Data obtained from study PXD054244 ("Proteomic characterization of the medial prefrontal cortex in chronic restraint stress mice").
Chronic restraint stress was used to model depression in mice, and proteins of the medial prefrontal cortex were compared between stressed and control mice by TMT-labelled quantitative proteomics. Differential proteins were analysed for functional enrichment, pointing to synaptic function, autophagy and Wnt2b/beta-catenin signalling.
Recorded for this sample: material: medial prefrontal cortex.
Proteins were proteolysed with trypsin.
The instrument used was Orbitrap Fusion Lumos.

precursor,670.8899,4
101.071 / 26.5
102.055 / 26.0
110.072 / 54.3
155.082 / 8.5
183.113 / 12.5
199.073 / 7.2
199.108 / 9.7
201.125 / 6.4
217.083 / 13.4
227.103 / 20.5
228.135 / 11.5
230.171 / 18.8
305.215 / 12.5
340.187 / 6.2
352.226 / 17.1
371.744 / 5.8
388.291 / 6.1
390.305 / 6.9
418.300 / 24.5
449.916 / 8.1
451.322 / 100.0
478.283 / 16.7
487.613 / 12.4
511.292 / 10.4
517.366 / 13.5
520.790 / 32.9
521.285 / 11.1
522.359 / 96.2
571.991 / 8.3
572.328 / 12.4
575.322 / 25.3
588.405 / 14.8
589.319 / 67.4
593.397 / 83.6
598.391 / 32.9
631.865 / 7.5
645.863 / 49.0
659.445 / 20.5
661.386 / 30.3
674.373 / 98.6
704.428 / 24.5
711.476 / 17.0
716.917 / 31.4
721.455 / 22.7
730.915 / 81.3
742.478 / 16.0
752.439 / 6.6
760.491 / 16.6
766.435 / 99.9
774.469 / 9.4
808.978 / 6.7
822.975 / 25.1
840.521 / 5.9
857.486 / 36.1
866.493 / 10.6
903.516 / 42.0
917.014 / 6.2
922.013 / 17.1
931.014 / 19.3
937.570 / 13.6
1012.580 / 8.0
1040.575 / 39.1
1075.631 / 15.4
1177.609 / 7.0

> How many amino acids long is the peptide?
Its length is 19 residues.

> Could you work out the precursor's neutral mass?
Taking the proton mass 1.00728 off the m/z and then multiplying by 4 gives 2679.530 Da.

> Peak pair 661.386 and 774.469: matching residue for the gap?
The spacing of 113.083 matches leucine or isoleucine (L/I), whose residue mass is 113.084.

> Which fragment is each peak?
[(101.07, "Imm-Q"), (102.06, "Imm-E"), (110.07, "Imm-H"), (183.11, "LS-H2O internal"), (199.07, "SE-H2O internal"), (201.13, "LS internal"), (217.08, "SE internal"), (228.14, "VQ internal"), (305.22, "tag ion"), (390.31, "a1+"), (418.30, "b1+"), (449.92, "b9+++"), (451.32, "y1+"), (487.61, "b10+++"), (511.29, "b11+++"), (520.79, "b6++"), (522.36, "y2+"), (589.32, "b7++"), (593.40, "y3+"), (645.86, "b8++"), (661.39, "b3+"), (674.37, "b9++"), (704.43, "y4-NH3+"), (721.46, "y4+"), (730.92, "b10++"), (766.44, "b11++"), (774.47, "b4+"), (822.98, "b12++"), (857.49, "b13-H2O++"), (866.49, "b13++"), (903.52, "b5+"), (922.01, "b14-H2O++"), (931.01, "b14++"), (1012.58, "a6+"), (1040.58, "b6+")]

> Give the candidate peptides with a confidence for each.
[+304.2071]-IQDLEHHLGLALSEVQAAK[+304.2071] (prob. 0.99)
Probable second peptide in the scan: [+304.2071]-IVAATLSDPELFK[+304.2071]/3 at m/z 671.41, with b2+ 517.37, b3+ 588.41, y2+ 598.39, b4+ 659.45, y3+ 711.48, b5+ 760.49, y4+ 840.52, y5+ 937.57, b8+ 1075.63